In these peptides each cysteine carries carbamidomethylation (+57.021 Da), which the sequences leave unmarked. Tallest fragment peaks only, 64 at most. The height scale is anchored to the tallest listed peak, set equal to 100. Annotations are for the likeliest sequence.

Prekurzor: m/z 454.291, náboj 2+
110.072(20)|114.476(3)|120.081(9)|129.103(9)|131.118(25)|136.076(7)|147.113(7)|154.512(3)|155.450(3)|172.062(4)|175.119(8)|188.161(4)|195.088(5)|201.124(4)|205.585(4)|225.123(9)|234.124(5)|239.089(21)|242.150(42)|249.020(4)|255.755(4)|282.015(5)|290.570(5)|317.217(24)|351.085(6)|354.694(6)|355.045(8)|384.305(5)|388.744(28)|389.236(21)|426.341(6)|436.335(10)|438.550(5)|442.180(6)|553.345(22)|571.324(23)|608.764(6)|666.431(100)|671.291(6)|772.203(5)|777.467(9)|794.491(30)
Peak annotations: 110.07 [imm. H] | 129.10 [y1-H2O] | 147.11 [y1] | 195.09 [int HG] | 225.12 [b2-NH3] | 242.15 [b2] | 317.22 [y3] | 389.24 [y7-NH3^2] | 553.35 [y5] | 666.43 [y6] | 777.47 [y7-NH3] | 794.49 [y7]
Top hit: IQLVHGLK
Probability correct: 99%
Mods: none | Chemical formula: C42H74N12O10 | Calculated mass: 906.5651 Da | Matched intensity: 56% | Bonds covered: 5 of 7 | Taxon: Homo sapiens | Neutral mass: 906.567 Da | Residues the ladder does not order: V4-H5, G6-L7

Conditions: Species sampled: Homo sapiens. The proteins were cleaved with trypsin. Which fragmentation method? HCD.